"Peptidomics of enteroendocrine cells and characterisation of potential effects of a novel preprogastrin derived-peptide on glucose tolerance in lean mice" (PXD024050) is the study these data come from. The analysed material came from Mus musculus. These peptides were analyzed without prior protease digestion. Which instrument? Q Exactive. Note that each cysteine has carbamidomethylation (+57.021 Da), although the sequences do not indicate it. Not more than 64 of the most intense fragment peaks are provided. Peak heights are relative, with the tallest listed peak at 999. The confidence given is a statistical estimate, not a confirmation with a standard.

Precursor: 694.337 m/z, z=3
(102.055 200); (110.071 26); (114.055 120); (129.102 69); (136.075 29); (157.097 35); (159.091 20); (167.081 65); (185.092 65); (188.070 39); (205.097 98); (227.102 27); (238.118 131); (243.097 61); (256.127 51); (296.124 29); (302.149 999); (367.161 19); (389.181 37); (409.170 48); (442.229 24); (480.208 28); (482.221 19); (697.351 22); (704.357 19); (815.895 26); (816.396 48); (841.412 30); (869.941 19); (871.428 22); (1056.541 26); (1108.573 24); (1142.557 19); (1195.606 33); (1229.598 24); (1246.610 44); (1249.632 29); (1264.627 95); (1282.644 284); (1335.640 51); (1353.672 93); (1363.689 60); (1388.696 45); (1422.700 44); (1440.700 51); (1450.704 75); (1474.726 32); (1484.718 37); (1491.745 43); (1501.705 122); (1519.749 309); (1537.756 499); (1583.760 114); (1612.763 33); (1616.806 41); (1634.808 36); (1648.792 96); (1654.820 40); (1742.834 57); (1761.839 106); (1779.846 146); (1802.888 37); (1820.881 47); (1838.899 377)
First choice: (ac)-AEPSAPESKHKSSLNSSPW
ID confidence: 0.99
PTMs: acetylation on the N-terminus
Chemical formula: C90H137N25O32
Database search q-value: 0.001
Source protein: Dolichyl-diphosphooligosaccharide--protein glycosyltransferase subunit STT3B (Stt3b, Q3TDQ1)
Residues: 2-20
Protein's organism: Mus musculus
Measured neutral mass: 2079.989 Da
Assignments:
102.055: E immonium
110.071: H immonium
114.055: b1
157.097: int PS-CO
159.091: W immonium
167.081: int PS-H2O
185.092: int PS
205.097: y1
227.102: int EP
238.118: int PSA-H2O
243.097: b2
256.127: int PSA
302.149: y2
389.181: y3
409.170: b4-H2O
442.229: int PESK
480.208: b5-H2O
482.221: int PSAPE
871.428: y16²⁺
1142.557: y10
1474.726: b14-NH3
1491.745: b14
1654.820: y15
1761.839: b17-H2O
1779.846: b17
1820.881: y17-H2O
1838.899: y17